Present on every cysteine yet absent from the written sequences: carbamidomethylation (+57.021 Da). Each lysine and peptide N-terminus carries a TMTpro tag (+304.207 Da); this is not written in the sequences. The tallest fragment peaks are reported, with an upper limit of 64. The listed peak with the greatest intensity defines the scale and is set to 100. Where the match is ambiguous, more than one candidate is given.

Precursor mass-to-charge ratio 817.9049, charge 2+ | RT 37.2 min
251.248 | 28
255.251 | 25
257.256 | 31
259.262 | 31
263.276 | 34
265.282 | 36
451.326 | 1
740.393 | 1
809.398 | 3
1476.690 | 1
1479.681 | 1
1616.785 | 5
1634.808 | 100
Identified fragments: 451.326 y1 | 740.393 y3 | 809.398 parent-NH3++ | 1634.808 parent
Match: NSTCQCEK
Reliability: 90%
Alternative assignments: -
Modified residues: only the fixed ones; Chemical formula: C53[13C]14H113N15[15N]4O23S2; Monoisotopic mass: 1633.8049 Da; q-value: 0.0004; Source protein: GRIP and coiled-coil domain-containing protein 2 (Gcc2, A0A8C2MZJ5); Protein positions: 1056-1063; Species: Cricetulus griseus; Measured neutral mass: 1633.795 Da

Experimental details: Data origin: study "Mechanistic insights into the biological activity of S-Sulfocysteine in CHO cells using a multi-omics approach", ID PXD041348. Sample organism: Cricetulus griseus. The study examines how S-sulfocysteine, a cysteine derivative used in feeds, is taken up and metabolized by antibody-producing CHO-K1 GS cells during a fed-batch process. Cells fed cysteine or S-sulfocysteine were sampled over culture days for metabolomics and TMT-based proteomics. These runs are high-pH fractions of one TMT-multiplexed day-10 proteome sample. Sample details: run type: fraction series; strain: CHO-K1 GS; material: cells; extract: tryptic peptides, high pH reversed-phase fraction; fraction: fraction 2. Cleaved with trypsin. Instrument: timsTOF Pro.